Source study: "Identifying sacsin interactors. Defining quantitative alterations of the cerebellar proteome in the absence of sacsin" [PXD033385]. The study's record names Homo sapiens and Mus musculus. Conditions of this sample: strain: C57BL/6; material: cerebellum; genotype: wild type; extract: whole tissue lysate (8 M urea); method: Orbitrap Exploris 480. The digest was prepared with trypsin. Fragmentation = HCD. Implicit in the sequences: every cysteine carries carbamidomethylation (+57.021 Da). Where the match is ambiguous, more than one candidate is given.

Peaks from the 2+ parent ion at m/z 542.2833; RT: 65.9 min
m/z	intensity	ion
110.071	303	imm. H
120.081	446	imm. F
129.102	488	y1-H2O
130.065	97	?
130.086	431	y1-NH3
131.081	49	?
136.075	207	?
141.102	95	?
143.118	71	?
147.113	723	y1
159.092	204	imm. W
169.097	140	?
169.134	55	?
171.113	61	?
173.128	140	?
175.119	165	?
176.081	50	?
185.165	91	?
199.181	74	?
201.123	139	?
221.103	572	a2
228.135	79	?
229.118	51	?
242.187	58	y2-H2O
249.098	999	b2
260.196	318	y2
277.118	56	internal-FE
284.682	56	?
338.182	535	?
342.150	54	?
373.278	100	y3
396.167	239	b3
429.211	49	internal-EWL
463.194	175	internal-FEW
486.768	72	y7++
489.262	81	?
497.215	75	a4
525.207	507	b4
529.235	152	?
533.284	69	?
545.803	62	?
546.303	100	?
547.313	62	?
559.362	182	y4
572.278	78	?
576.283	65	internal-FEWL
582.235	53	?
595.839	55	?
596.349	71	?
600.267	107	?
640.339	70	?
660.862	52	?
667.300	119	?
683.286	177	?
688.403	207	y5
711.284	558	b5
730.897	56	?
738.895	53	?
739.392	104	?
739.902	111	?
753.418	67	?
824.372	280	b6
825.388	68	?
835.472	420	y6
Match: [Gln->pyro-Glu]-QHFEWLLK, confident, 99%
Monoisotopic mass: 1082.5549 Da
Explained intensity: 65%
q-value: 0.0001
Taxon: Mus musculus
Precursor neutral mass: 1082.552 Da